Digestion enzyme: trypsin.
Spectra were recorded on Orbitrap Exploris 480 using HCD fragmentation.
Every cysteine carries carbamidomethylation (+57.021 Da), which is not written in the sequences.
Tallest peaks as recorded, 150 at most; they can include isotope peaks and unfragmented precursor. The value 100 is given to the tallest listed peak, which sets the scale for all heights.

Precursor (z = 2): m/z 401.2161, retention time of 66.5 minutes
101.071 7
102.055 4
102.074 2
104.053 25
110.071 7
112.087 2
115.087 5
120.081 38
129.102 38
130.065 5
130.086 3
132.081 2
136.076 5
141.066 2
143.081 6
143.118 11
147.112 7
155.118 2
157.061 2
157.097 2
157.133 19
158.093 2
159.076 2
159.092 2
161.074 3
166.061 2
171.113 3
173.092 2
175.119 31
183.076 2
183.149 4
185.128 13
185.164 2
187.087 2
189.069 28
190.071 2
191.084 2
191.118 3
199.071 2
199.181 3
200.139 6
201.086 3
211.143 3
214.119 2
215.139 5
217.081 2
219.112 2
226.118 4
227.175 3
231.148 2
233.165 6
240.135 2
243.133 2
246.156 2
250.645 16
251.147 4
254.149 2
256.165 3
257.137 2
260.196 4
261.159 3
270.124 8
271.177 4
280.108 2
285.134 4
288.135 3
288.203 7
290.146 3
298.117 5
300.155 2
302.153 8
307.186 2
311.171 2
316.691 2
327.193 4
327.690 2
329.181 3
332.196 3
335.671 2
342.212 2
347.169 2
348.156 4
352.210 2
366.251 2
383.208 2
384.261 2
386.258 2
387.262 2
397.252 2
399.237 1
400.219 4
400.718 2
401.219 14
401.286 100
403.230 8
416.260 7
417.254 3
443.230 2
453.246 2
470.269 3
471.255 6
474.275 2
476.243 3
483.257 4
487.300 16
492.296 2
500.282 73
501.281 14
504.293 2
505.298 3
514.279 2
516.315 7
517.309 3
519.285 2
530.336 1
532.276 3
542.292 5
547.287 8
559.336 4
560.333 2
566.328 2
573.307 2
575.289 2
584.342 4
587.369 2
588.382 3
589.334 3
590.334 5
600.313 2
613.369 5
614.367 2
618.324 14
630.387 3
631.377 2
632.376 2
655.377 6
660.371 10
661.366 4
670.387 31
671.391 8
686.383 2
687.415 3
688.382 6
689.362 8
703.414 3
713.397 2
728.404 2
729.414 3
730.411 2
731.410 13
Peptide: MGLPIDR (65%); else MGLPLDR (30%)
Observed mass: 800.418 Da
Fragment ions (best match):
y1 +R	175.119
y2 +D	290.146
y3 +I	403.230
y4 +P	500.282
y4^2	250.645
y5 +L	613.369
y5^2	307.186
y6 +G	670.387
b2 +MG	189.069
b3 +L	302.153
y1-NH3	158.093
y4-NH3	483.257
a2	161.074
p^2	401.219
imm. M	104.053
imm. R-NH3	112.087
b2 13C	190.071
y4^2 13C	251.147
y4 13C	501.281
y6 13C	671.391